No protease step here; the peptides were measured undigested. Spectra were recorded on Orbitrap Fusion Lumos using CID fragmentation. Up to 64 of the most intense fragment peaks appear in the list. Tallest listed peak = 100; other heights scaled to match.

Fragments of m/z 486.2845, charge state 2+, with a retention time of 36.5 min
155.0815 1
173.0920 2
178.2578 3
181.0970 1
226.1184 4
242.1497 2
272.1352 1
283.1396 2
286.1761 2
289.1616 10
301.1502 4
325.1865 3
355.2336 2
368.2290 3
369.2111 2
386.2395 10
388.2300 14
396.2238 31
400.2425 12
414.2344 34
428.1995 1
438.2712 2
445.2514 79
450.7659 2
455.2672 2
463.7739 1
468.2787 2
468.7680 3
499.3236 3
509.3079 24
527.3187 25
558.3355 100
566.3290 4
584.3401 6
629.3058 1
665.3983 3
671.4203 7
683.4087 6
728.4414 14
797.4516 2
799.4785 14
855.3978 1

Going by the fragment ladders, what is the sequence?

Precursor neutral mass is 970.554 Da (m/z 486.2845, charge state 2+).

Starting from water plus a proton (19.018), the y series reads from the C-terminus:
y2 289.1616: +270.1438 = a gap that may be N + R (this step gives no order)
y3 388.2300: +99.0684 = V
y4 445.2514: +57.0214 = G
y5 558.3355: +113.0841 = L/I
y6 671.4203: +113.0848 = L/I
y7 728.4414: +57.0211 = G
y8 799.4785: +71.0371 = A
Last y ion to whole peptide (MH+): 172.08 = a gap that may be A + T (this step gives no order)

b series, N-terminal residue first, counted from a proton (1.007):
b2 173.0920: +172.0847 = a gap that may be A + T (this step gives no order)
b 301.1502: +128.0582 = a gap that may be Q, or A + G (this step gives no order)
b 414.2344: +113.0842 = L/I
b 527.3187: +113.0843 = L/I
b 584.3401: +57.0214 = G
b 683.4087: +99.0686 = V
b 797.4516: +114.0429 = N
Whole peptide (MH+, less water) minus the last b ion: 156.10 = R

So far the sequence reads {172.0847}AGLLGVNR, with masses in place of the unread parts. Leu and Ile weigh the same, so both are written L.

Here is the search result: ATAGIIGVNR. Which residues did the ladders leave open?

172.0847 Da is AT, whose residues add up to 172.085.
Whole peptide: calculated 970.556 Da, measured 970.554.

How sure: almost certain
Matched peaks: b2-H2O+ at 155.08 | b2+ at 173.09 | b3-H2O+ at 226.12 | int AGI at 242.15 | y2-NH3+ at 272.14 | b4-H2O+ at 283.14 | y2+ at 289.16 | b4+ at 301.15 | int AGII at 355.23 | a5+ at 386.24 | y3+ at 388.23 | b5-H2O+ at 396.22 | y8++ at 400.24 | b5+ at 414.23 | y4+ at 445.25 | y9++ at 450.77 | a6+ at 499.32 | b6-H2O+ at 509.31 | b6+ at 527.32 | y5+ at 558.34 | b7-H2O+ at 566.33 | b7+ at 584.34 | b8-H2O+ at 665.40 | y6+ at 671.42 | b8+ at 683.41 | y7+ at 728.44 | b9+ at 797.45 | y8+ at 799.48